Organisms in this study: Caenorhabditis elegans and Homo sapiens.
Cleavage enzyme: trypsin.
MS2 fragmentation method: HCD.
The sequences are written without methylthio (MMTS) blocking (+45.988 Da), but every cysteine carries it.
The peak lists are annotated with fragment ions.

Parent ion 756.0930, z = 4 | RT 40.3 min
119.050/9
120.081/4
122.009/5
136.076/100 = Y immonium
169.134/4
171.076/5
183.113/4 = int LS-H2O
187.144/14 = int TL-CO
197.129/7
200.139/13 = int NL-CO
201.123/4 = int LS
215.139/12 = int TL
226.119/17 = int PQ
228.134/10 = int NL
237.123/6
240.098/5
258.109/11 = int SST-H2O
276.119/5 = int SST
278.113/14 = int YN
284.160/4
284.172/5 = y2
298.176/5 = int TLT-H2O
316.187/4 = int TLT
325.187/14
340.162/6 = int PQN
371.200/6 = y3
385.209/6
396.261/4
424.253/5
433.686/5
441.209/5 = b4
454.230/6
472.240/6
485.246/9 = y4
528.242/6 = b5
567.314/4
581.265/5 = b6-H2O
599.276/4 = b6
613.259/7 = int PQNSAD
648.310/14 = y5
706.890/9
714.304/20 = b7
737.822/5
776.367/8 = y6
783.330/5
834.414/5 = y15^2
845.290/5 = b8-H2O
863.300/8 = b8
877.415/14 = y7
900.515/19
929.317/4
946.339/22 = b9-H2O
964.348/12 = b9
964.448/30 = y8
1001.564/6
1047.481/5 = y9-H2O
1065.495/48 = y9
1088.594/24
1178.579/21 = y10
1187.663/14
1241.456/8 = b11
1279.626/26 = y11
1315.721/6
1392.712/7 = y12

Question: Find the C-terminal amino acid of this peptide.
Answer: Lysine, i.e. K.

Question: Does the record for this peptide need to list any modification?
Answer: None.

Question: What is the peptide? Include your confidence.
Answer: TPQNSADCTYNLSSTLTLTSTQYNSHK (0.98)
Probably mixed in: VPQVSTPTLVEVSR, 2+, precursor 756.42. Ions: b2 (197.129), b3 (325.187), b4 (424.253), y8 (900.515), y9 (1001.564), y10 (1088.594), y11 (1187.663), y12 (1315.721)